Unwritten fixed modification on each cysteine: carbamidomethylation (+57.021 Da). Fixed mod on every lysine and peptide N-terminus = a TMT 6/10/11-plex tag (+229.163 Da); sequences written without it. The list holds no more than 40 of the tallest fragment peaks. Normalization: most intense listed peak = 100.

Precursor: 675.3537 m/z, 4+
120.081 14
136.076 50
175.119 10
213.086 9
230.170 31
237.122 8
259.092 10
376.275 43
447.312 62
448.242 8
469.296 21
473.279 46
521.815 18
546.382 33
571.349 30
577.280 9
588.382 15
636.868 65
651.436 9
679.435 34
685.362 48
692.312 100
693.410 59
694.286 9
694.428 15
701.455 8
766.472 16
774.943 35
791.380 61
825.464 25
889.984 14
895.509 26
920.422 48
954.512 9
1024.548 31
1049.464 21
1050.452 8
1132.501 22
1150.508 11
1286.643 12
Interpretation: SMEDVEETYIMVKPDGIQR
How sure: firm, 99%
Molecular formula: C111[13C]8H194N26[15N]2O38S2; Mass error: +3.6 ppm; Bonds covered: 14 of 18; Observed mass: 2697.386 Da; Stretches of unproven order: S1-M2, P14-D15, G16-Q18
Peak identities:
136.076 Y immonium
175.119 y1
213.086 PD internal
230.170 whole tag
259.092 EE internal
448.242 b2
473.279 y4
521.815 y7^2
571.349 y8^2
577.280 b3
636.868 y9^2
685.362 y6
692.312 b4
693.410 y10^2
701.455 IMVK internal
774.943 y11^2
791.380 b5
825.464 y12^2
889.984 y13^2
920.422 b6
954.512 y14^2
1049.464 b7
1132.501 b8-H2O
1150.508 b8

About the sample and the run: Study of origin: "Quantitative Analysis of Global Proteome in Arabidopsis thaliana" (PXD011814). Sample organism: Arabidopsis thaliana. Sample details: material: seedling. Peptides were produced with trypsin as the protease. The mass spectrometer used was Q Exactive, with HCD as the fragmentation method.